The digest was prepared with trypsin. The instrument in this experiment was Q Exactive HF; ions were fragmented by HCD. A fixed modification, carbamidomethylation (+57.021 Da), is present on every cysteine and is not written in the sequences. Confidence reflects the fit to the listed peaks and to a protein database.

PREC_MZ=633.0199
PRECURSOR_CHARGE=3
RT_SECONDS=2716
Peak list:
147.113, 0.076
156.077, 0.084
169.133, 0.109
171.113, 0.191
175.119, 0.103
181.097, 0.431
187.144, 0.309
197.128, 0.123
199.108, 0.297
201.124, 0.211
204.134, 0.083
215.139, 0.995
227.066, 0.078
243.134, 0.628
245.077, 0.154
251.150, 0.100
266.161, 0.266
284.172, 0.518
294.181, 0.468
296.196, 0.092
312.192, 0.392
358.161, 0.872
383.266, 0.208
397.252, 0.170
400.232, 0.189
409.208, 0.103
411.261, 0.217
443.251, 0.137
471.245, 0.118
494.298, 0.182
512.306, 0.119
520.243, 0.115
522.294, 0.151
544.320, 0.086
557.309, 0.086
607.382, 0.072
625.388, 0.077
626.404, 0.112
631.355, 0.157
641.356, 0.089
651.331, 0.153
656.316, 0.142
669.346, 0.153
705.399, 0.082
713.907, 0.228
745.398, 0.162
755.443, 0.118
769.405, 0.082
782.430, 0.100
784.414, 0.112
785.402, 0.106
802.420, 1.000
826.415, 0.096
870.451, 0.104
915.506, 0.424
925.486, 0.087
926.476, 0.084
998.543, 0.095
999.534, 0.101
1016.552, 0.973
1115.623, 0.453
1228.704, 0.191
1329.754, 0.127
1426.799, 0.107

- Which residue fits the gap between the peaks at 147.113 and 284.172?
  The interval measures 137.059 and matches histidine (H), residue mass 137.059.

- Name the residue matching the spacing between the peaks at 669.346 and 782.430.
  The distance between the peaks is 113.084, which fits the residue mass of leucine or isoleucine (L/I), 113.084.

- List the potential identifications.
  IEDLPTLVTLGNSFLHK
Posterior probability: 99%
Lower-ranked matches: n/a

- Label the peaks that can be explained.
  - 147.113: y1
- 284.172: y2
- 397.252: y3
- 544.320: y4
- 631.355: y5
- 745.398: y6
- 802.420: y7
- 915.506: y8
- 1016.552: y9
- 1115.623: y10
- 1228.704: y11
- 1329.754: y12
- 1426.799: y13
- 713.907: y13++
- 243.134: b2
- 358.161: b3
- 471.245: b4
- 669.346: b6
- 782.430: b7
- 266.161: y2-H2O
- 784.414: y7-H2O
- 998.543: y9-H2O
- 999.534: y9-NH3
- 705.399: y13-NH3++
- 651.331: b6-H2O
- 215.139: a2
- 443.251: a4
- 171.113: int(LG)
- 181.097: int(PT-H2O)
- 199.108: int(PT)
- 201.124: int(VT)
- 227.066: int(ED-H2O)
- 245.077: int(ED)
- 251.150: int(LH)
- 294.181: int(LPT-H2O)
- 312.192: int(LPT)
- 411.261: int(PTLV)
- 512.306: int(PTLVT)
- 625.388: int(PTLVTL)

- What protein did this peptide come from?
  von Willebrand factor (VWF, Q28833), residues 1523 to 1539; number of other genes with the same peptide: 8.

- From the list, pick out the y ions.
  y1, y2, y3, y4, y5, y6, y7, y8, y9, y10, y11, y12 and y13.

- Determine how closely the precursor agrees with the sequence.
  +1.2 ppm, based on a calculated m/z of 633.0192.

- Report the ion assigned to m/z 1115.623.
  Assignment for m/z 1115.623: y10, i.e. the last 10 residues (VTLGNSFLHK), charge 1+.